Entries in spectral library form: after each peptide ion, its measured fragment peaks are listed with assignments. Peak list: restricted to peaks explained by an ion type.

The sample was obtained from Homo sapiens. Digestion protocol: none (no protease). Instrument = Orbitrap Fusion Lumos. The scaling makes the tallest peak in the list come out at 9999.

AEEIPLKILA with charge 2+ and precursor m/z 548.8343
102.055|217 (immonium E)
173.093|1888 (a2)
183.150|149 (int. IP-CO)
201.088|4419 (b2)
203.140|537 (y2)
211.145|345 (int. IP)
215.140|583 (int. EI-CO)
242.187|168 (int. LK)
243.135|358 (int. EI)
259.094|261 (int. EE)
302.136|194 (a3)
312.120|145 (b3-H2O)
330.131|6362 (b3)
339.240|2812 (int. PLK)
355.272|195 (int. LKI)
415.221|712 (a4)
443.216|741 (b4)
444.320|737 (y4)
452.325|3112 (int. IPLK)
540.269|119 (b5)
557.404|210 (y5)
565.409|3205 (int. PLKIL)
653.354|201 (b6)
654.458|9999 (y6)
767.542|1180 (y7)
781.449|817 (b7)
866.540|350 (a8)
876.522|378 (b8-H2O)
878.574|281 (y8-H2O)
894.533|4565 (b8)
896.585|904 (y8)
979.623|265 (a9)
1007.617|513 (b9)
Probability: 99%